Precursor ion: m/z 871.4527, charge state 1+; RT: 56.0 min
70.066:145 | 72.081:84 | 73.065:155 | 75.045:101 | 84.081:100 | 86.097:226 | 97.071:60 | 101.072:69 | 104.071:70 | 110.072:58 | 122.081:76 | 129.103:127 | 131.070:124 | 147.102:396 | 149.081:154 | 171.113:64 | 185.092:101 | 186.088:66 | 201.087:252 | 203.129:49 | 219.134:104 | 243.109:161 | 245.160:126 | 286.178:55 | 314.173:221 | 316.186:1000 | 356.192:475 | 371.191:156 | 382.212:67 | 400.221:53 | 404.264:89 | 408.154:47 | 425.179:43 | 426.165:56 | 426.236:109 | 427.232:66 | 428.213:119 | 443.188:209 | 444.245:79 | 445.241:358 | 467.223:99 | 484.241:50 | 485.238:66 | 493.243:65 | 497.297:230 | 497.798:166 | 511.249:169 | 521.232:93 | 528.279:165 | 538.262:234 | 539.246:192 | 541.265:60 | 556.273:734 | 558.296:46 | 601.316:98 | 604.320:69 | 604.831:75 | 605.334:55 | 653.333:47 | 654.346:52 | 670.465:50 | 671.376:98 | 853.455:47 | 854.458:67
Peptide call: AELGGQPSL - firm
Mods: none
Molecular formula: C37H62N10O14
Theoretical neutral mass: 870.4447 Da
Precursor error: +0.8 ppm
Intensity explained: 57%
Cleavages seen: 6 of 8
Protein: Puratrophin-1 (PLEKHG4, Q58EX7)
Position in protein: 1143-1151
Protein's organism: Homo sapiens
Measured neutral mass: 870.445 Da
Order not shown by the fragments: A1-E2, S8-L9
Matched peaks:
  70.066 immonium P
  86.097 immonium L/I
  101.072 immonium Q
  171.113 internal LG
  185.092 internal PS
  186.088 internal GQ
  201.087 b2
  219.134 y2
  243.109 internal GGQ
  286.178 a3
  314.173 b3
  316.186 y3
  356.192 internal LGGQ
  371.191 b4
  400.221 a5
  426.236 y4-H2O
  428.213 b5
  444.245 y4
  484.241 y5-NH3
  528.279 a6
  538.262 b6-H2O
  539.246 b6-NH3
  541.265 y6-NH3
  556.273 b6
  558.296 y6
  653.333 b7
  654.346 y7-NH3
  671.376 y7
  853.455 prec-H2O

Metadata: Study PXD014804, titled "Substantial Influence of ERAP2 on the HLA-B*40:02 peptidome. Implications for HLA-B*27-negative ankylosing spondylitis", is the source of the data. Source organism: Homo sapiens. Sample conditions: strain: HMy2.C1R transfected with HLA-B*40:02; material: B lymphoblastoid cells; extract: HLA class I-bound peptides (W6/32 immunoaffinity, acid elution). No protease was used to prepare these peptides. The spectra come from Q Exactive, and fragmentation was by HCD.